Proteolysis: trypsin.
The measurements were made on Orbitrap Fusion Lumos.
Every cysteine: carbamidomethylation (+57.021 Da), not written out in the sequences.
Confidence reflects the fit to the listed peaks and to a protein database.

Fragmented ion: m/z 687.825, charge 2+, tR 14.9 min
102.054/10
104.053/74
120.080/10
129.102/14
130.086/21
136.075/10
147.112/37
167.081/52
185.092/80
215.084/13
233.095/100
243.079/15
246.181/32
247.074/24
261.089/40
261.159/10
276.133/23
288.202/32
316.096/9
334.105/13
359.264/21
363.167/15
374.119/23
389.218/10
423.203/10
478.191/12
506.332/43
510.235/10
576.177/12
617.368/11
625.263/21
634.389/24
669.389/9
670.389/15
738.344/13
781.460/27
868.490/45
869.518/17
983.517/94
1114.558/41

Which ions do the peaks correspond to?
- 147.112: y(1) +K
- 246.181: y(2) +V
- 359.264: y(3) +L
- 506.332: y(4) +F
- 634.389: y(5) +Q
- 781.460: y(6) +F
- 868.490: y(7) +S
- 983.517: y(8) +D
- 1114.558: y(9) +M
- 261.089: b(2) +EM
- 129.102: y(1)-H2O
- 130.086: y(1)-NH3
- 617.368: y(5)-NH3
- 243.079: b(2)-H2O
- 374.119: b(3)-H2O
- 576.177: b(5)-H2O
- 102.054: a(1)
- 233.095: a(2)
- 247.074: int(MD)
- 261.159: int(FL)
- 276.133: int(FQ)
- 316.096: int(MDS-H2O)
- 334.105: int(MDS)
- 363.167: int(SFQ)
- 389.218: int(QFL)
- 423.203: int(FQF)
- 478.191: int(DSFQ)
- 510.235: int(SFQF)
- 104.053: Imm-M
- 120.080: Imm-F

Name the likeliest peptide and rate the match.
EMMDSFQFLVK (0.99)

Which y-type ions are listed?
y1, y2, y3, y4, y5, y6, y7, y8 and y9.